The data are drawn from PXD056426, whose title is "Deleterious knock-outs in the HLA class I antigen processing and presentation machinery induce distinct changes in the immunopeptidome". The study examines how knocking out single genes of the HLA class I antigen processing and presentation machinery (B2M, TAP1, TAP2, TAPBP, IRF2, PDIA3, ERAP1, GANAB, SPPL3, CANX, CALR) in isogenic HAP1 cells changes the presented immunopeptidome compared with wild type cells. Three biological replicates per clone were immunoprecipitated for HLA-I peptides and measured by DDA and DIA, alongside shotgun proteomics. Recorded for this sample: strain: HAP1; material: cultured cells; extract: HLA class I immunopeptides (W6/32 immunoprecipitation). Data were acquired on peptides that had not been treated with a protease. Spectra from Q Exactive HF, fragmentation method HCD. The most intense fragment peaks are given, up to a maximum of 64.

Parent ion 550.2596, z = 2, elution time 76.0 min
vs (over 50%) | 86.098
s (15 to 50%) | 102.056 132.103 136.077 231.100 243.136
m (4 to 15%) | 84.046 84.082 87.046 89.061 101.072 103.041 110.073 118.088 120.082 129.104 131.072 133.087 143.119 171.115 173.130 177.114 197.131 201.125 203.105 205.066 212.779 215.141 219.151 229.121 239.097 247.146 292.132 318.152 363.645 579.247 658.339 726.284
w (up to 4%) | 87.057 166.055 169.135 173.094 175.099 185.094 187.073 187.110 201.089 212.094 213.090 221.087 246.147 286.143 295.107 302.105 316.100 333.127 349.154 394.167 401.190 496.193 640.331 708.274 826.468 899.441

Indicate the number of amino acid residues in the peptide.
A total of 9 residues.

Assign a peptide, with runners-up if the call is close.
- TEYQGM(ox)IEI (prob. 99%)

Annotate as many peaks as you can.
132.103 y1 | 231.100 b2 | 394.167 b3 | 579.247 b5 | 726.284 b6 | 243.136 y2-H2O | 213.090 b2-H2O | 708.274 b6-H2O | 203.105 a2 | 205.066 internal GM(ox) | 292.132 internal YQ | 318.152 internal GM(ox)I | 333.127 internal QGM(ox) | 349.154 internal YQG | 496.193 internal YQGM(ox) | 84.046 Imm-E-H2O | 86.098 Imm-L/I | 101.072 Imm-Q | 102.056 Imm-E | 136.077 Imm-Y